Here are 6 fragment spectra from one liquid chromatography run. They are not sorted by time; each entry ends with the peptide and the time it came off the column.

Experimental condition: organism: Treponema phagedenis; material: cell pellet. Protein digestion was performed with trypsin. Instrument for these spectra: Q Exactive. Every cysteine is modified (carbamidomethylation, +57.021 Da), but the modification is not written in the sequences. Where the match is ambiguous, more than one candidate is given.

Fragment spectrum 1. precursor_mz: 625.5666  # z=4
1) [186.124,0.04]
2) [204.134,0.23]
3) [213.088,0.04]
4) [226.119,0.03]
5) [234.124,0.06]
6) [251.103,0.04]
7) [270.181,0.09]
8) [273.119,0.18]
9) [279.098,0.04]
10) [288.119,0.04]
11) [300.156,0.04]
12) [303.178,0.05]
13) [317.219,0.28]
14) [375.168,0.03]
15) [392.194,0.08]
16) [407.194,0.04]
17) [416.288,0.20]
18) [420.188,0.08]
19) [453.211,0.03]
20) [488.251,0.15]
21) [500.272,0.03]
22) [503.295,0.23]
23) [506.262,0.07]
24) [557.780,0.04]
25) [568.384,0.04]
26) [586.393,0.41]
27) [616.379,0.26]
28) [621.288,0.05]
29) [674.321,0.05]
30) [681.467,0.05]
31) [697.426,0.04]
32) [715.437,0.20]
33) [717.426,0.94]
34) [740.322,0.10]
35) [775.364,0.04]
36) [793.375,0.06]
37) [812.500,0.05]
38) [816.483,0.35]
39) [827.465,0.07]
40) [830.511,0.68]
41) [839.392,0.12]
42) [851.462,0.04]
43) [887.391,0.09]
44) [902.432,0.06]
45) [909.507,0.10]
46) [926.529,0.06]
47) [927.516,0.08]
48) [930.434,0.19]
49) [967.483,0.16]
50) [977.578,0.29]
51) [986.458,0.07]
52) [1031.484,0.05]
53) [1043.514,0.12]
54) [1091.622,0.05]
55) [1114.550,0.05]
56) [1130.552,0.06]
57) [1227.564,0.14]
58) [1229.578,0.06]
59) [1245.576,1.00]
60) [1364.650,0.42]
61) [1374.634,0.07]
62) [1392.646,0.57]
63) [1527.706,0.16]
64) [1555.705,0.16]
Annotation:
1245.576	b_11
1392.646	b_12
1364.650	a_12
586.393	y_6
816.483	y_8
317.219	y_3
204.134	y_2
715.437	y_7
416.288	y_4
930.434	b_8
1555.705	b_13
1527.706	a_13
488.251	b_4-H2O
1227.564	b_11-H2O
1043.514	b_9
270.181	int GIV
927.516	y_9-NH3
506.262	b_4
1374.634	b_12-H2O
1130.552	b_10
793.375	b_7
902.432	a_8
926.529	y_9-H2O
621.288	b_5
674.321	b_6-H2O
775.364	b_7-H2O
279.098	b_2
288.119	int DAT
186.124	y_2-H2O
697.426	y_7-H2O
251.103	a_2
407.194	b_3
300.156	int EGI
453.211	int HLSD
Potential peptides:
* YDKVDATHLSDFYQTEGIVLGK: high, 99%
Looks chimeric with: TGNFLTISIGAR, 2+, precursor 625.35. Ions: b_3 273.119, y_3 303.178, b_4 420.188, y_5 503.295, y_6 616.379, y_7 717.426, y_8 830.511, y_9 977.578, y_10 1091.622
Recorded at 58.0 min

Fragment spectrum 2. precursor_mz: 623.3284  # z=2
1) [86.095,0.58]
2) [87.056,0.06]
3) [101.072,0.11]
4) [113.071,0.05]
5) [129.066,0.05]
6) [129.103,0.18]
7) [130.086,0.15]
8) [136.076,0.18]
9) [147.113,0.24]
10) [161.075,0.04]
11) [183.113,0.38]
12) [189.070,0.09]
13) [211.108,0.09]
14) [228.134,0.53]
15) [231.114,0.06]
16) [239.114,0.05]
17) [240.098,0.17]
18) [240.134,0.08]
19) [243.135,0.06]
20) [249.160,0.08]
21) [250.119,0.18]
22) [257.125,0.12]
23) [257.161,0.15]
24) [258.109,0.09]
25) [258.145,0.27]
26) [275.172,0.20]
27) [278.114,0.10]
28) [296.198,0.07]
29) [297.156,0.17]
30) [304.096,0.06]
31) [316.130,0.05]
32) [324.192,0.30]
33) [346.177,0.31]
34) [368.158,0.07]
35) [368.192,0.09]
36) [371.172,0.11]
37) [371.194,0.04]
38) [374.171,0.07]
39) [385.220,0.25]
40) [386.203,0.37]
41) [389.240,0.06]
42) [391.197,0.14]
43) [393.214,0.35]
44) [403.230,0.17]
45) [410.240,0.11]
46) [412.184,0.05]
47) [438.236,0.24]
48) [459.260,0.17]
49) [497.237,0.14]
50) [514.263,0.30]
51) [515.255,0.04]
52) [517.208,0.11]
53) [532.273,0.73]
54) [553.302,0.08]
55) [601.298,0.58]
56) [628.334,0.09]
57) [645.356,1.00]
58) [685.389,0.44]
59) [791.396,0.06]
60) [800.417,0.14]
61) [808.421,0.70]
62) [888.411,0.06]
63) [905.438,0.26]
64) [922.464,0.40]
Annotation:
645.356	y_5
532.273	y_4
808.421	y_6
86.095	immonium L/I
601.298	b_5
228.134	int LN
922.464	y_7
183.113	a_2
386.203	y_3-NH3
514.263	y_4-H2O
324.192	b_3
258.145	y_2-NH3
905.438	y_7-NH3
385.220	y_3-H2O
438.236	b_4
147.113	y_1
275.172	y_2
250.119	int NY-CO
136.076	immonium Y
129.103	y_1-H2O
403.230	y_3
240.098	int EQ-H2O
130.086	y_1-NH3
257.161	y_2-H2O
391.197	int LNY
257.125	int QQ
410.240	a_4
101.072	immonium Q
278.114	int NY
628.334	y_5-NH3
211.108	b_2
258.109	int EQ
296.198	a_3
791.396	y_6-NH3
87.056	immonium N
243.135	int LE
371.194	int LEQ
Potential peptides:
* (pyro)-QVLNYLEQQK: high, 99%
Recorded at 64.4 min

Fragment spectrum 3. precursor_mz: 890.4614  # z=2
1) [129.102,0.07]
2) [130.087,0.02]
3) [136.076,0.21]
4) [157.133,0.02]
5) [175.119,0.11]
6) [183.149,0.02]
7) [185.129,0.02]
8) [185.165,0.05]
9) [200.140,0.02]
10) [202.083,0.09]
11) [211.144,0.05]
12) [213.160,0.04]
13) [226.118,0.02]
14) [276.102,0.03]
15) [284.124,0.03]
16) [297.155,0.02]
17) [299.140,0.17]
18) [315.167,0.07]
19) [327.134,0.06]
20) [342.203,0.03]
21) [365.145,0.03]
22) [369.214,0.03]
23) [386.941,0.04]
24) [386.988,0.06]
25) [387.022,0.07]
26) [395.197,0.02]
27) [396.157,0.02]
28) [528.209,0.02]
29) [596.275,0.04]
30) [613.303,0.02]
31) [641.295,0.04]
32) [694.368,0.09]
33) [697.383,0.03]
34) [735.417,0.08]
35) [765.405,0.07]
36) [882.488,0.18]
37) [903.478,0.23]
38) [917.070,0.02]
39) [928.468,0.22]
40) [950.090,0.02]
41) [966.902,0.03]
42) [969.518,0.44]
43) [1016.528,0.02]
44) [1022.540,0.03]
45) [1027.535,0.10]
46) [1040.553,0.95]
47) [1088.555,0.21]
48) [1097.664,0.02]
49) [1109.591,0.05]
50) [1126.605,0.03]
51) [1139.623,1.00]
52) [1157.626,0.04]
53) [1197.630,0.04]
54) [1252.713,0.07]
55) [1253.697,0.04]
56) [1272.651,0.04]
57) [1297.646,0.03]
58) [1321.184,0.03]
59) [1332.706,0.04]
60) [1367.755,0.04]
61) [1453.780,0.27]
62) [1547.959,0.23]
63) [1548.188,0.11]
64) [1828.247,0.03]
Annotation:
1139.623	y_10
1040.553	y_9
969.518	y_8
1453.780	y_13
136.076	immonium Y
882.488	y_7
299.140	a_2
175.119	y_1
202.083	int SN
735.417	y_6
1252.713	y_11
315.167	int SNI
327.134	b_2
185.165	int IV-CO
213.160	int IV
641.295	b_5
365.145	int YSN
1022.540	y_9-H2O
613.303	a_5
297.155	int SNI-H2O
528.209	b_4
396.157	b_3-H2O
Potential peptides:
* YYSNIVASFSNFVLR: high, 99%
Recorded at 78.7 min

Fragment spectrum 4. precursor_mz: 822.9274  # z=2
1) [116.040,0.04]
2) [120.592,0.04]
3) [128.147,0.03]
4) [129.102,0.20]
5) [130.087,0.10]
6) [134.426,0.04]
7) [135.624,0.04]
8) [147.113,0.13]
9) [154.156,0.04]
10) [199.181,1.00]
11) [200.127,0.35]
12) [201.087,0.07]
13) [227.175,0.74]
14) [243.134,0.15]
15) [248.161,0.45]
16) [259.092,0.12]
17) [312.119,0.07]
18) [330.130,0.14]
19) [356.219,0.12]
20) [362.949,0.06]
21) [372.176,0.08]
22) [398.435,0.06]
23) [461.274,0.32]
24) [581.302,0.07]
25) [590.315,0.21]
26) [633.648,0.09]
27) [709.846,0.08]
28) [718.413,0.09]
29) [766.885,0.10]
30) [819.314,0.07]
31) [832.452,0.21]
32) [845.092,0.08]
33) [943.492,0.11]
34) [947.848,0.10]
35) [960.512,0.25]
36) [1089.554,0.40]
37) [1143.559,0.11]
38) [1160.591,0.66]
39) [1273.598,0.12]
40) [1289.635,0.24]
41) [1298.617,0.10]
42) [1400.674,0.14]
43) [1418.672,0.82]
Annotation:
199.181	a_2
1418.672	y_12
227.175	b_2
1160.591	y_10
248.161	y_2
1089.554	y_9
461.274	y_4
960.512	y_8
1289.635	y_11
832.452	y_7
590.315	y_5
129.102	y_1-H2O
243.134	int LE
1400.674	y_12-H2O
330.130	int EEA
147.113	y_1
259.092	int EE
356.219	b_3
943.492	y_8-NH3
1143.559	y_10-NH3
1298.617	b_11
130.087	y_1-NH3
718.413	y_6
709.846	y_12++
372.176	int LEE
312.119	int EEA-H2O
201.087	int EA
Potential peptides:
* ILEEAEQNKENVTK: high, 99%
Recorded at 25.7 min

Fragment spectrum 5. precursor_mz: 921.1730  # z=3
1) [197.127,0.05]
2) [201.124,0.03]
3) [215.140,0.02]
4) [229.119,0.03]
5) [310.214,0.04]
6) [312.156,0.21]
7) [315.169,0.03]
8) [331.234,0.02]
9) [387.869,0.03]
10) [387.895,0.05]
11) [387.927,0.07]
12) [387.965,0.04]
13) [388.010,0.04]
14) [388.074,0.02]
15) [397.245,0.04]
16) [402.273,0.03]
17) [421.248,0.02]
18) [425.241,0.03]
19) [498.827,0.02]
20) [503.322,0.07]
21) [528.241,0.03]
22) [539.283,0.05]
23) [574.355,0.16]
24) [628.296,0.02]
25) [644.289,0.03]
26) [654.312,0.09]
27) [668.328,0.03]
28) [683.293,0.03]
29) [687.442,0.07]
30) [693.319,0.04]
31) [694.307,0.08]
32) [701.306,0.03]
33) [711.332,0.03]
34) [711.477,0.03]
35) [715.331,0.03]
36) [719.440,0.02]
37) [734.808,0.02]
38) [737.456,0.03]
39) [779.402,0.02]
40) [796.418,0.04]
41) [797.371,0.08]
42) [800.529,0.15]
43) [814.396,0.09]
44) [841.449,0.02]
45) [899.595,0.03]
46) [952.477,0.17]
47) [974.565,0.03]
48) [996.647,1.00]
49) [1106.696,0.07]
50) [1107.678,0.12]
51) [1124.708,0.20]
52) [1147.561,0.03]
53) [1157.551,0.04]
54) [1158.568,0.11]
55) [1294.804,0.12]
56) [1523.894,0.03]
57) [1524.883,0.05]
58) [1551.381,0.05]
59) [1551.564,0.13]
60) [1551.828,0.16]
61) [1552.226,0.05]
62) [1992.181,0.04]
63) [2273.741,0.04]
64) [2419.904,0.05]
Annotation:
996.647	y_10
312.156	int PVD
1124.708	y_11
574.355	y_6
800.529	y_8
1107.678	y_11-NH3
1294.804	y_13
814.396	b_8
654.312	int PVDIND
797.371	b_8-NH3
503.322	y_5
687.442	y_7
1106.696	y_11-H2O
539.283	int PVDIN
310.214	int PVL
425.241	int PVDI
899.595	y_9
201.124	int DI-CO
644.289	b_6
974.565	y_19++
1523.894	y_15
715.331	b_7
229.119	int DI
315.169	int ATAA
402.273	y_4
498.827	y_10++
331.234	y_3
Potential peptides:
* AIEENSAVPVDINDGLQPVLIATAALK: high, 99%
Recorded at 79.5 min

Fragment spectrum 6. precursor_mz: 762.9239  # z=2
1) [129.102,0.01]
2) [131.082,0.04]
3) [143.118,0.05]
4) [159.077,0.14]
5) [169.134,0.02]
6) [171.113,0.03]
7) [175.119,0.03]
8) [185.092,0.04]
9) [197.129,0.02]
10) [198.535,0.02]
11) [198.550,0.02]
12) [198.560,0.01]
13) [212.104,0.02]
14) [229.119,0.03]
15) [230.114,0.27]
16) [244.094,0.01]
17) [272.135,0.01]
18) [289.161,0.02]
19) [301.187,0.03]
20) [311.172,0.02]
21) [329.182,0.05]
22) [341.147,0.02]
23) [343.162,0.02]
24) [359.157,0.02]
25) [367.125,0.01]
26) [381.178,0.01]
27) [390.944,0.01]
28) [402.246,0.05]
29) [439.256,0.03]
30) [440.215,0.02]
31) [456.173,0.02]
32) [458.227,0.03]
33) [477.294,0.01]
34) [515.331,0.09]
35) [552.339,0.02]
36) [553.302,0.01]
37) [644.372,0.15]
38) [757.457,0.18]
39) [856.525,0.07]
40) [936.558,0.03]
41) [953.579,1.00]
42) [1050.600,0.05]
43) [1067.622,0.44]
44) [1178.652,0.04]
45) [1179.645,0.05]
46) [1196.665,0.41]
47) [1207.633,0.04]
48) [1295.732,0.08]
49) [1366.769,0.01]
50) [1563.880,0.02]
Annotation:
953.579	y_8
1067.622	y_9
1196.665	y_10
230.114	b_3
757.457	y_6
644.372	y_5
159.077	b_2
515.331	y_4
1295.732	y_11
856.525	y_7
143.118	int AV-CO
402.246	y_3
1050.600	y_9-NH3
329.182	b_4
1179.645	y_10-NH3
1178.652	y_10-H2O
131.082	a_2
175.119	y_1
936.558	y_8-NH3
229.119	int VE
301.187	a_4
439.256	int PVIE
171.113	int AV
458.227	b_5
169.134	int PV-CO
289.161	y_2
197.129	int PV
311.172	b_4-H2O
440.215	b_5-H2O
552.339	int PVIEI
343.162	int VEN
341.147	int ENP
212.104	b_3-H2O
1366.769	y_12
477.294	y_8++
272.135	y_2-NH3
244.094	int EN
Potential peptides:
* SAAVENPVIEILNR: high, 99%
Recorded at 64.8 min